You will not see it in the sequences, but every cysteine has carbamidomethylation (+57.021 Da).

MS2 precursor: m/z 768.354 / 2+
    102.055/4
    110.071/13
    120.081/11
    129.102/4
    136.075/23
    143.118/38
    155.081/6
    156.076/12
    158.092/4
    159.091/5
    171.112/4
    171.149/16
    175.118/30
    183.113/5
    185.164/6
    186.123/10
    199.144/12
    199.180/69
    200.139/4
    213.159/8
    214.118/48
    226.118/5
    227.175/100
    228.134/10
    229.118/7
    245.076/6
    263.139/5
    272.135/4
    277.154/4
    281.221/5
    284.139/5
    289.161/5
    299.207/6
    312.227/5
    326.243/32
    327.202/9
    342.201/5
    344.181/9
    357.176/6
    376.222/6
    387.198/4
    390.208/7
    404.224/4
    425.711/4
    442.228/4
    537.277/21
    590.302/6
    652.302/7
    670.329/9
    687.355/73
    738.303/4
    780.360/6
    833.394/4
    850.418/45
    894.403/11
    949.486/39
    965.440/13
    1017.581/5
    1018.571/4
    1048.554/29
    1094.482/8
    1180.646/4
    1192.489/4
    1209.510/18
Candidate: (carb)-GLIDEANQDFTNR (moderate)
Identified fragments:
  175.12 y_1 +R
  289.16 y_2 +N
  390.21 y_3 +T
  537.28 y_4 +F
  652.30 y_5 +D
  780.36 y_6 +Q
  894.40 y_7 +N
  965.44 y_8 +A
  1094.48 y_9 +E
  1209.51 y_10 +D
  214.12 b_2 +(carb)-GL
  327.20 b_3 +I
  442.23 b_4 +D
  158.09 y_1-NH3
  272.14 y_2-NH3
  1192.49 y_10-NH3
  186.12 a_2
  299.21 a_3
  342.20 int(LID)
  102.06 imm E
  120.08 imm F

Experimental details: Sample species: Rattus norvegicus. Sample details: method: nanoLC-MS/MS, data-dependent acquisition, label-free. The protein sample was treated with trypsin for digestion.